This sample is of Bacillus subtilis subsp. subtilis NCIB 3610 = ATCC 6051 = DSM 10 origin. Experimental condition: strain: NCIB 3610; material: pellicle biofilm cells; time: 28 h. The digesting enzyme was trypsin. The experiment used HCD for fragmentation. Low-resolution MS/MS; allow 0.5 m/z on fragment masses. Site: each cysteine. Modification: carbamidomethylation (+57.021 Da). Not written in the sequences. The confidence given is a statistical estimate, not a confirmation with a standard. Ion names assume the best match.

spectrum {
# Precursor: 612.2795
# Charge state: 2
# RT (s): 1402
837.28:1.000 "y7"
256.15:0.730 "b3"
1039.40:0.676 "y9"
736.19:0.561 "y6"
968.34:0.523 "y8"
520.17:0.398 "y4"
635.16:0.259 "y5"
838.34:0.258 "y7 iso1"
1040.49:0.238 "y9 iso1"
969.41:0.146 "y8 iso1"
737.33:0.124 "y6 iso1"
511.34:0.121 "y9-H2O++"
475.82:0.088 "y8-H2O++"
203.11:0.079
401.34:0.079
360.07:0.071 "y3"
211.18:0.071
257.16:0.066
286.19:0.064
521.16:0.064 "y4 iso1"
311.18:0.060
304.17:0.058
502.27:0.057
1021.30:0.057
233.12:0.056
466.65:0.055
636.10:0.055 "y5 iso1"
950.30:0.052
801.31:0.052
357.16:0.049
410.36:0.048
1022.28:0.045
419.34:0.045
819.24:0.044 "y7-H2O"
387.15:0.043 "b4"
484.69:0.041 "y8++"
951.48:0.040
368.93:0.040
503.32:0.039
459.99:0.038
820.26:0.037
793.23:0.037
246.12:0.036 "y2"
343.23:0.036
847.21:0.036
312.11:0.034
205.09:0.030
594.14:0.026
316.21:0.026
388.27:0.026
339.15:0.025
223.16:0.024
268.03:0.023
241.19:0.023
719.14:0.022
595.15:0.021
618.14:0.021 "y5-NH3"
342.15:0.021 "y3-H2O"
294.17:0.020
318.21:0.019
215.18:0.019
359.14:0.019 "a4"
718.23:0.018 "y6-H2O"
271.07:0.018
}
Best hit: ALAMTTDCNAR
Confidence: 99%
Mods: only the fixed ones | Explained intensity: 77% | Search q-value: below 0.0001 | Organism: Bacillus subtilis